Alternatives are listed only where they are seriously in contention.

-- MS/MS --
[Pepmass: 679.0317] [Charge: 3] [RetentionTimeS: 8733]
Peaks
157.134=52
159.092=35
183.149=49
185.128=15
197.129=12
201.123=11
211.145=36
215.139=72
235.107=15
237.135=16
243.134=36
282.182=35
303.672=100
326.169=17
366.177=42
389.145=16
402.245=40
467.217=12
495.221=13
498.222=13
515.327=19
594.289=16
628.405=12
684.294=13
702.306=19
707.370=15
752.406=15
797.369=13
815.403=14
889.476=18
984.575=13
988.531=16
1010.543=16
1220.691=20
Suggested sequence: EIASDWLPLAIEVEHVTL
Assignment confidence: 0.60
Neutral mass: 2034.073 Da
Ions assigned: 1010.543 -> y9; 1220.691 -> y11 +PL; 243.134 -> b2 +EI; 702.306 -> b6; 815.403 -> b7 +L; 498.222 -> b5-H2O; 684.294 -> b6-H2O; 797.369 -> b7-H2O; 215.139 -> a2; 282.182 -> int PLA; 366.177 -> int VEH; 389.145 -> int SDW; 495.221 -> int EVEH; 159.092 -> imm(W)

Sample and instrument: Sample source (organism): Streptococcus mutans serotype C. Protease for the digest: trypsin. Measured on Q Exactive HF.